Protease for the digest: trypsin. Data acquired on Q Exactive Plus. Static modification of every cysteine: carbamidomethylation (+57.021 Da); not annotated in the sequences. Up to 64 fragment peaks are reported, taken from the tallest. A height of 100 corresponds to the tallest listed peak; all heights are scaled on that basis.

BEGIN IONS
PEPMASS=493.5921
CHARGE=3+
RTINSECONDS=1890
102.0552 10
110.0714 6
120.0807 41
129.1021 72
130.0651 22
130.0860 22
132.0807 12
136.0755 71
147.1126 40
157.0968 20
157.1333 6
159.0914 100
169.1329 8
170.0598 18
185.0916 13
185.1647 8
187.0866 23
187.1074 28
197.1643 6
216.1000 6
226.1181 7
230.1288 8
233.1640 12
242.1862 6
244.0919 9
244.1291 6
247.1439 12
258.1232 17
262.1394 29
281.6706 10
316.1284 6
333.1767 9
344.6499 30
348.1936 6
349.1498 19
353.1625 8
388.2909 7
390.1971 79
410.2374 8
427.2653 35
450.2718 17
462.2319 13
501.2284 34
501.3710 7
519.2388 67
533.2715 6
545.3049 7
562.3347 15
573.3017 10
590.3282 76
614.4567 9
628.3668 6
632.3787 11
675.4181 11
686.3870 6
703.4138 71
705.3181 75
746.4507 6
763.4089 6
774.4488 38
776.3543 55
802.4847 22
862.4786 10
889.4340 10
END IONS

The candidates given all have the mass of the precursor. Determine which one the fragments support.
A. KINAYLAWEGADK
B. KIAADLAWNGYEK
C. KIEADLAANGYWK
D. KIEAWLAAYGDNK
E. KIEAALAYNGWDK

A fits best.

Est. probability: 99%
Annotated peaks: 102.0552 immonium E, 129.1021 y1-H2O, 130.0860 y1-NH3, 136.0755 immonium Y, 147.1126 y1, 159.0914 immonium W, 187.0866 y4-NH3²⁺, 230.1288 int AW-CO, 242.1862 b2, 244.0919 int GAD, 244.1291 y2-H2O, 258.1232 int AW, 262.1394 y2, 316.1284 int WE, 333.1767 y3, 344.6499 y6-NH3²⁺, 348.1936 int AYL, 349.1498 int NAY, 353.1625 y6²⁺, 390.1971 y4, 410.2374 b4-NH3, 427.2653 b4, 462.2319 int INAY, 501.2284 y5-H2O, 519.2388 y5, 562.3347 a5, 573.3017 b5-NH3, 590.3282 b5, 675.4181 a6, 686.3870 b6-NH3, 703.4138 b6, 705.3181 y6, 746.4507 a7, 774.4488 b7, 776.3543 y7, 889.4340 y8